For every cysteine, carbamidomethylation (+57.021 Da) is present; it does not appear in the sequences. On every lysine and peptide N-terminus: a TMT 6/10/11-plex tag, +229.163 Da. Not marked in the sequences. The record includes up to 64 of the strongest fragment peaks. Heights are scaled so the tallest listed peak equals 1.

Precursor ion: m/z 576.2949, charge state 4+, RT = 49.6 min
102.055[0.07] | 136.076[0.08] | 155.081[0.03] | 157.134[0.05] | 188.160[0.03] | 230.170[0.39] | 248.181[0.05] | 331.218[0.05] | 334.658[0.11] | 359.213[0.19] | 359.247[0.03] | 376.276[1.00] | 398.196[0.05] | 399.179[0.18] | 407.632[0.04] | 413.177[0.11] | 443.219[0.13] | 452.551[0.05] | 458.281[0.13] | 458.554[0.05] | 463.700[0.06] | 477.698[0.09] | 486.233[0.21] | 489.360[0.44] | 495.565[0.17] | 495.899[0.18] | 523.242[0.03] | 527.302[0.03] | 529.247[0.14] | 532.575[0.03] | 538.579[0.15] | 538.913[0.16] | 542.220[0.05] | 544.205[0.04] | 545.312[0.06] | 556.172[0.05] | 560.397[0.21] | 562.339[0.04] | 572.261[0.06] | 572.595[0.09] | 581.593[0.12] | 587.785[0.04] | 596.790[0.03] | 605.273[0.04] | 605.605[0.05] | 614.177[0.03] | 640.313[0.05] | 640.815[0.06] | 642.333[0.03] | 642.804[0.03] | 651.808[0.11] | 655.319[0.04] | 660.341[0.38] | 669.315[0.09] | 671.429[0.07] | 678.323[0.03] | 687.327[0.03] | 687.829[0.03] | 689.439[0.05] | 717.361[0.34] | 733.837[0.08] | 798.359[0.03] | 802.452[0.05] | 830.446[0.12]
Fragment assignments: 102.055 is imm. E | 136.076 is imm. Y | 155.081 is PG internal | 230.170 is whole tag | 331.218 is a1 | 359.213 is b1 | 359.247 is y1-NH3 | 376.276 is y1 | 458.281 is b2 | 489.360 is y2 | 527.302 is b3-H2O | 545.312 is b3 | 560.397 is y3 | 614.177 is PGYE[+37.9469]E internal | 642.333 is b4-H2O | 642.804 is y9-H2O 2+ | 651.808 is y9 2+ | 660.341 is b4 | 671.429 is y4-H2O | 678.323 is y10-H2O 2+ | 687.327 is y10 2+ | 687.829 is y10 2+ M+1 | 689.439 is y4 | 717.361 is b5 | 802.452 is a6 | 830.446 is b6
First choice: EVSDGIVAPGYEEEALK plus a calcium ion in place of two protons (+37.947 Da), site not determined
Confidence: probable, 90%
Source protein: Bifunctional purine biosynthesis protein ATIC (Atic, Q9CWJ9) | Neutral mass: 2301.150 Da

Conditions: The sample originates from Mus musculus. Cleaved with trypsin. Instrument: Q Exactive (fragmentation by HCD).